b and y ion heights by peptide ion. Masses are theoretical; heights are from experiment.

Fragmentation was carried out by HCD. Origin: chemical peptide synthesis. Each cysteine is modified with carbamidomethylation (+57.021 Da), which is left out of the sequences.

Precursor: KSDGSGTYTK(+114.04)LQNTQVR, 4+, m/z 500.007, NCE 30
175.119(2800) <y1>
252.150(600) <y4^2>
274.187(3301) <y2>
317.146(400) <b7^2>
331.161(300) <b3>
373.201(300) <y6^2>
388.183(600) <b4>
402.246(6401) <y3>
449.201(400) <b9^2>
475.215(900) <b5>
503.294(5601) <y4>
532.236(3799) <b6>
550.812(3301) <y8^2>
570.270(500) <b10^2>
601.336(5098) <y9^2>
617.337(10000) <y5>
626.812(400) <b11^2>
633.284(6602) <b7>
682.868(1801) <y10^2>
690.841(500) <b12^2>
745.395(4099) <y6>
796.347(2100) <b8>
858.479(4299) <y7>
897.395(900) <b9>

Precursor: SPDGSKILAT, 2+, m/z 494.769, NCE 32
120.066(9302) <y1>
185.092(6602) <b2>
191.103(4600) <y2>
286.637(200) <b6^2>
300.119(3000) <b3>
304.187(300) <y3>
343.179(400) <b7^2>
357.140(1400) <b4>
399.721(400) <b8^2>
417.271(200) <y4>
435.240(800) <b9^2>
444.173(1400) <b5>
451.253(10000) <y9^2>
545.366(500) <y5>
572.267(2900) <b6>
632.398(600) <y6>
685.352(6499) <b7>
689.419(2900) <y7>
798.436(3999) <b8>
804.446(5400) <y8>
869.473(2600) <b9>
901.499(400) <y9>

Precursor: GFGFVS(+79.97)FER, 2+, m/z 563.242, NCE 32
175.119(5400) <y1>
205.097(10000) <b2>
262.119(7300) <b3>
409.187(900) <b4>
432.686(1500) <y6^2>
451.230(2600) <y3>
618.228(5200) <y4>
717.297(1500) <y5>
921.387(5000) <y7>

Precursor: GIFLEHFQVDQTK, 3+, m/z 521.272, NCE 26
147.113(100) <y1>
171.113(900) <b2>
248.160(100) <y2>
318.181(300) <b3>
376.219(200) <y3>
491.246(300) <y4>
501.754(700) <y8^2>
566.275(1400) <y9^2>
590.314(300) <y5>
622.817(2000) <y10^2>
696.351(10000) <y11^2>
718.373(200) <y6>
865.441(400) <y7>
1002.500(200) <y8>
1131.543(100) <y9>

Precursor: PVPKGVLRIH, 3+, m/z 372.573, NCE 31
156.077(2300) <y1>
197.128(2100) <b2>
269.161(300) <y2>
269.677(100) <y4^2>
347.722(500) <y6^2>
411.769(3701) <y7^2>
425.262(500) <y3>
460.295(4700) <y8^2>
509.830(400) <y9^2>
538.346(2000) <y4>
637.414(700) <y5>
694.436(10000) <y6>
822.531(2300) <y7>

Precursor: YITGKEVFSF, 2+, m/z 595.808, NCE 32
166.086(8501) <y1>
253.118(7402) <y2>
277.155(4399) <b2>
378.202(600) <b3>
400.187(700) <y3>
435.224(200) <b4>
499.255(200) <y4>
692.361(1300) <b6>
756.393(700) <y6>
791.430(2100) <b7>
813.414(1899) <y7>
914.462(10000) <y8>
938.498(1300) <b8>
1025.530(600) <b9>
1027.546(600) <y9>